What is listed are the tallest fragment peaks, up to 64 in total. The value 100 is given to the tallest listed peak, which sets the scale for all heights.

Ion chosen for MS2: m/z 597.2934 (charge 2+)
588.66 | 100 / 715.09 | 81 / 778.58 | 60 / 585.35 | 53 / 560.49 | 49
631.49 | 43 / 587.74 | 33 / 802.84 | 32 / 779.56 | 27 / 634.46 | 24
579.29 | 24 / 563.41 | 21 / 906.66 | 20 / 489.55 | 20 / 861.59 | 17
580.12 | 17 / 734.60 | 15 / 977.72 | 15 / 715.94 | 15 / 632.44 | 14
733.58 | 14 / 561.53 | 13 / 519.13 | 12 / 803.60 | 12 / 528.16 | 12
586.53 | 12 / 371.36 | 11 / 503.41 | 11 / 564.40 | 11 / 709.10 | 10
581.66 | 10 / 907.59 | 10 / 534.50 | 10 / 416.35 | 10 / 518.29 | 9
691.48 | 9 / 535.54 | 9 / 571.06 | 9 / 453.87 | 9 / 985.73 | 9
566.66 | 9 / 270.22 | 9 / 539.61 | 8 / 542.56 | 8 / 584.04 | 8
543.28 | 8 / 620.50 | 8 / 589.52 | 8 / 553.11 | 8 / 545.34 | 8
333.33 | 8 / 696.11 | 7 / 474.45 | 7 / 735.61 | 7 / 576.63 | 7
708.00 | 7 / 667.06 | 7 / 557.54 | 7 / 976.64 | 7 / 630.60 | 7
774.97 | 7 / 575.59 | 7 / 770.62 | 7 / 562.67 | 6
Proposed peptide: DTAQFAGGLDAK - 0.99
Elemental formula: C51H80N14O19
Calculated monoisotopic mass: 1192.5724 Da
Precursor mass error: -0.1 ppm
Explained intensity: 47%
Neutral mass: 1192.572 Da
Assigned peaks:
m/z 588.66: p-H2O++
m/z 778.58: y8+
m/z 560.49: y6+
m/z 631.49: y7+
m/z 779.56: y8+ M+1
m/z 634.46: b6+
m/z 563.41: b5+
m/z 906.66: y9+
m/z 489.55: y10++
m/z 861.59: b9+
m/z 977.72: y10+
m/z 632.44: y7+ M+1
m/z 561.53: y6+ M+1
m/z 503.41: y5+
m/z 907.59: y9+ M+1
m/z 416.35: b4+
m/z 691.48: b7+
m/z 453.87: y9++
m/z 270.22: b3-H2O+
m/z 545.34: b5-H2O+
m/z 333.33: y3+
m/z 976.64: b10+

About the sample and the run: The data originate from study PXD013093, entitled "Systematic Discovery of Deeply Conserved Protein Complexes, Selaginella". Sample from Selaginella moellendorffii. Experimental condition: run type: fraction series; material: green tissue; extract: native protein extract, size exclusion chromatography; fraction: SEC fraction 26. Proteins were subjected to digestion with trypsin. Run on Orbitrap Fusion Lumos. Fragment tolerance: 0.5 m/z.